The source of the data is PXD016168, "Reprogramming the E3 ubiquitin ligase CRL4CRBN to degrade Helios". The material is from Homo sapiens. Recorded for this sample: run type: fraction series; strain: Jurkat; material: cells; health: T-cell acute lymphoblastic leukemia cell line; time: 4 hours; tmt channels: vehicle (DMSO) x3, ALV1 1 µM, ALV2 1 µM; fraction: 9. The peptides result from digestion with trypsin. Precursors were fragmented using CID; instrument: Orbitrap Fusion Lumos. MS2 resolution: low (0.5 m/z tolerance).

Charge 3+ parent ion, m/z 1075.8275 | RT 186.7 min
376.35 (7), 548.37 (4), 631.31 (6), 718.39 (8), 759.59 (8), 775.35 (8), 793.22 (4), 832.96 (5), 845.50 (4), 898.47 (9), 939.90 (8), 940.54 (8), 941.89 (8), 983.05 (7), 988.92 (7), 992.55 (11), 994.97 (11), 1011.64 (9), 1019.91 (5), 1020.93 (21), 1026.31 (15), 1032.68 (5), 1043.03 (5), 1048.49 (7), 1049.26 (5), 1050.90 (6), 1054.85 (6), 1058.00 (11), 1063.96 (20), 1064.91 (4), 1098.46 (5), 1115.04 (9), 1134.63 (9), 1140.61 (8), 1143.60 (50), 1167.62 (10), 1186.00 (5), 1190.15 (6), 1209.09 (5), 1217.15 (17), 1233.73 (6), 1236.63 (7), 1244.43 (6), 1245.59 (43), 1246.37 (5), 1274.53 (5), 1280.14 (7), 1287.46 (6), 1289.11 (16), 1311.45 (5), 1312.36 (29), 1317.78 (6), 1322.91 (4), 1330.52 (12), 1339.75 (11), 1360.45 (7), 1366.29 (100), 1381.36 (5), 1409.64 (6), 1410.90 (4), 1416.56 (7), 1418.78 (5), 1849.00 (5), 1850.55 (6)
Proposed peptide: (ac)-SLFGTTSGFGTSGTSMFGSATTDNHNPM(ox)K(tmt) (80%) or (ac)-SLFGTTSGFGTSGTSM(ox)FGSATTDNHNPMK(tmt) (20%)
Measured neutral mass: 3224.461 Da
Peak labels for the leading candidate: 1143.60: y20 2+ | 1245.59: y22 2+ | 1020.93: y17 2+ | 1063.96: b22 2+ | 1217.15: y21 2+ | 1289.11: y23 2+ | 1330.52: y24-H2O 2+ | 992.55: y16 2+ | 1339.75: y24 2+ | 1167.62: b12-H2O | 1115.04: y19 2+ | 898.47: y14 2+ | 1134.63: y20-H2O 2+ | 941.89: y15 2+ | 940.54: b9 | 775.35: b8-H2O | 759.59: y12 2+ | 718.39: b7-H2O | 1280.14: y23-H2O 2+ | 1236.63: y22-H2O 2+ | 1416.56: b28-H2O 2+ | 376.35: y1 | 631.31: b6-H2O | 1409.64: y26-H2O 2+ | 832.96: y13 2+ | 1098.46: b11 | 1418.78: y26 2+ | 548.37: b5 | 793.22: b8